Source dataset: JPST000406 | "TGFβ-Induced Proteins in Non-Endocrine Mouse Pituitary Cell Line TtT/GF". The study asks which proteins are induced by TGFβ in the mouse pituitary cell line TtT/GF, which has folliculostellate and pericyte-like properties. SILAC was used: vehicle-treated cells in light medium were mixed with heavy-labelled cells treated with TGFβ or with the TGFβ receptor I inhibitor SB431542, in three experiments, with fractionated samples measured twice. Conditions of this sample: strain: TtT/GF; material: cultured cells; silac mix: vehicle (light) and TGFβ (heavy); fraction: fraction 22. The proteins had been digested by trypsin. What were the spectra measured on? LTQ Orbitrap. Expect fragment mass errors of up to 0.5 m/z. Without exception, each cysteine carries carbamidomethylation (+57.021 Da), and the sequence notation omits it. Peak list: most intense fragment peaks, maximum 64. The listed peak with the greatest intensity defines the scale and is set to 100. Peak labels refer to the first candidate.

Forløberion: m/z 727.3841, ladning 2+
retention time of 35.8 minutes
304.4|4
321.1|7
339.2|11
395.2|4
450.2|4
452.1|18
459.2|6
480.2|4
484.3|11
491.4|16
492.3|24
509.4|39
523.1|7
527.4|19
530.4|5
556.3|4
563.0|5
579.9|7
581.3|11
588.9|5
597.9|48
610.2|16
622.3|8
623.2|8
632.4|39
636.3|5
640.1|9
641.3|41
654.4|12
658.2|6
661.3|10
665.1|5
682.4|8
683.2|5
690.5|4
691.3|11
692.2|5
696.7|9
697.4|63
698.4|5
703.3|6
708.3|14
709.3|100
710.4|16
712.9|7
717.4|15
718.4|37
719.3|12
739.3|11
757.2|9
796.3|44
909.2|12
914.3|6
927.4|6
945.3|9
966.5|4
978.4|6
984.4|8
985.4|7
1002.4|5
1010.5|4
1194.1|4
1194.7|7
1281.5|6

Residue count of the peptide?
The peptide has 15 residues.

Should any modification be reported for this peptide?
Affirmative: a heavy SILAC label on R15.

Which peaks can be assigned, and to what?
452.1 y4 | 509.4 y5 | 610.2 y6 | 697.4 y7 | 796.3 y8 | 909.2 y9 | 1010.5 y10 | 1194.7 y12 | 597.9 y12^2+ | 1281.5 y13 | 641.3 y13^2+ | 658.2 b7 | 757.2 b8 | 945.3 b10 | 1002.4 b11 | 632.4 y13-H2O^2+ | 339.2 b4-H2O | 739.3 b8-H2O | 927.4 b10-H2O | 984.4 b11-H2O | 718.4 precursor-H2O^2+ | 698.4 y7 M+1

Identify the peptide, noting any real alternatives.
ATSPSTLVSTGPSSR[Label:13C(6)] (prob. 0.99)

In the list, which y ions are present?
y4, y5, y6, y7, y8, y9, y10, y12 and y13.

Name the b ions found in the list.
b7, b8, b10 and b11.

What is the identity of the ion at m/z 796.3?
You are looking at y8 at m/z 796.3, which corresponds to the last 8 residues (VSTGPSSR), charge 1+.

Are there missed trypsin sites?
Count: 0.